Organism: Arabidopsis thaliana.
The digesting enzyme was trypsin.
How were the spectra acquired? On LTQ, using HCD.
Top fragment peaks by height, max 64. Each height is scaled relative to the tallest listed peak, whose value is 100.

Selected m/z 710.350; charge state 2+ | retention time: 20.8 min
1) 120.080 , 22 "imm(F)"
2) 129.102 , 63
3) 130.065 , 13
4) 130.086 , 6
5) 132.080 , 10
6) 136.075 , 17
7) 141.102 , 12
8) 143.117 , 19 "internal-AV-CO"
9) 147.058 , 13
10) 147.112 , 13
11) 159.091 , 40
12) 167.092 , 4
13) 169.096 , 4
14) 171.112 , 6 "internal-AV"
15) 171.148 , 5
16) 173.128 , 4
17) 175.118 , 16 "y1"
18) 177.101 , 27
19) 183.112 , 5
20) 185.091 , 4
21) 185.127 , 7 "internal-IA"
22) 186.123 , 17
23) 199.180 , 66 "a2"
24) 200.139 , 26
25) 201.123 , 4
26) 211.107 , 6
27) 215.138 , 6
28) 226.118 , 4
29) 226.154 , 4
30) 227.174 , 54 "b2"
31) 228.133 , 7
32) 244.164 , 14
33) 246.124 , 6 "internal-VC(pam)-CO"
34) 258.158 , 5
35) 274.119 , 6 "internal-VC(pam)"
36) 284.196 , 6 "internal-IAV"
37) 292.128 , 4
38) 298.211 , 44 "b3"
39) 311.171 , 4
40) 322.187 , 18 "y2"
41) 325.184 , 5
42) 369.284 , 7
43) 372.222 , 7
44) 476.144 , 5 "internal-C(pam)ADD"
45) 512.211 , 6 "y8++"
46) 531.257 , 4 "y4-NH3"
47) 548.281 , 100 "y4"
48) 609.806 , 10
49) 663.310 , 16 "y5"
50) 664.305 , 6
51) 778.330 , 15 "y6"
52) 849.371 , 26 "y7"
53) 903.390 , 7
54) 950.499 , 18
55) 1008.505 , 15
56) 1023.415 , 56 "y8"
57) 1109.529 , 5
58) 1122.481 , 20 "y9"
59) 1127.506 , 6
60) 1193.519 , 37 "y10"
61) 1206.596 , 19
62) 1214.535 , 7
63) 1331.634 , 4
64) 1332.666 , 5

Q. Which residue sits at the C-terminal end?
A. Arginine, written R.

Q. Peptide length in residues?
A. Length: 12 residues.

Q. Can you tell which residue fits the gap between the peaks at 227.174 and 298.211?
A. A difference of 71.037 is observed; it matches alanine (A), residue mass 71.037.

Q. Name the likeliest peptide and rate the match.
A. IIAVC(pam)ADDPEFR, 0.90

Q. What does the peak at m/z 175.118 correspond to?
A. The peak at m/z 175.118 is the ion y1, which here means the last residue (R), charge 1+.

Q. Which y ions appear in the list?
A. y1, y2, y4, y5, y6, y7, y8, y9 and y10.

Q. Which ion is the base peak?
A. That peak, m/z 548.281, is y4: the last 4 residues (PEFR), charge 1+.